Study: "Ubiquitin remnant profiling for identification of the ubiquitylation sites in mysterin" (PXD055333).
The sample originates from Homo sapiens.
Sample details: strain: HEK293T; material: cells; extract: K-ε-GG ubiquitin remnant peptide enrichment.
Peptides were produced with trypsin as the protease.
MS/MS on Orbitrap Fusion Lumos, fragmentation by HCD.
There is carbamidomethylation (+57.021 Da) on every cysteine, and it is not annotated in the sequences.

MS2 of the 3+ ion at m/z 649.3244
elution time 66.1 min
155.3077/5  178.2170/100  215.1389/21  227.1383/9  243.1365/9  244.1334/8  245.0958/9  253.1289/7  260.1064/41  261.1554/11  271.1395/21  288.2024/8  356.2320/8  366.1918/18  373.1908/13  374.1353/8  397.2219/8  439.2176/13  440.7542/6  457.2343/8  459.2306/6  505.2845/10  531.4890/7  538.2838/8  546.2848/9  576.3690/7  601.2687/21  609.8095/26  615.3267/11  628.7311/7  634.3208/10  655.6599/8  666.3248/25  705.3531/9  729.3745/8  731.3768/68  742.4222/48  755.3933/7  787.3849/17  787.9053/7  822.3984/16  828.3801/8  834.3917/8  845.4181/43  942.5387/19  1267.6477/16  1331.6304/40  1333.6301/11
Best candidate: MQLK[GG]PM[Oxidation]EINPEMLNK
Assignment confidence: firm
Not ruled out: nothing close
Modifications: a diglycine remnant of ubiquitin on K4 and oxidation on M6; Calculated monoisotopic mass: 1944.9471 Da; Matched intensity: 46%; Cleavages seen: 8 of 14; Organism: Homo sapiens
Peak labels: 261.1554 is y(2), 505.2845 is y(4), 634.3208 is y(5), 731.3768 is y(6), 366.1918 is y(6)++, 845.4181 is y(7), 1331.6304 is y(11), 666.3248 is y(11)++, 787.3849 is y(12)++, 260.1064 is b(2), 373.1908 is b(3), 615.3267 is b(4), 244.1334 is y(2)-NH3, 356.2320 is y(3)-H2O, 755.3933 is y(12)-CH4SO++, 834.3917 is b(13)-H2O++, 245.0958 is internal PM[Oxidation], 374.1353 is internal PM[Oxidation]E, 601.2687 is internal PM[Oxidation]EIN